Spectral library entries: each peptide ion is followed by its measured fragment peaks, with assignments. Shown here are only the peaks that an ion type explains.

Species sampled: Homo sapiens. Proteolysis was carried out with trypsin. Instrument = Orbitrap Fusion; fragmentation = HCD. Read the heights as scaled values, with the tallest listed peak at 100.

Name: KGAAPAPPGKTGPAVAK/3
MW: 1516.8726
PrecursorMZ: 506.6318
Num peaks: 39
127.087 4 internal-PG-CO
129.065 22 internal-GA
129.102 68 y1-H2O
130.086 9 y1-NH3
147.112 14 y1
155.081 6 internal-PG
169.096 14 b2-NH3
186.123 4 b2
200.139 4 y2-H2O
218.150 15 y2
226.119 5 internal-GPA
240.134 14 b3-NH3
257.160 4 b3
283.177 11 internal-PGK
297.155 4 internal-GAAP
311.172 7 b4-NH3
327.168 6 internal-TGPA
328.198 15 b4
380.231 10 internal-PPGK
425.252 5 b5
463.278 6 y10++
468.293 8 a6
478.275 4 b6-H2O
479.264 9 b6-NH3
485.309 5 y5
496.288 52 b6
500.952 16 p-NH3+++
511.803 62 y11++
542.329 8 y6
593.337 4 b7
595.847 7 y13++
601.341 7 b14++
622.846 9 y14-NH3++
631.361 100 y14++
643.376 17 y7
695.393 18 y16++
828.492 10 y9
925.549 30 y10
1022.603 10 y11
Assignment confidence: 99%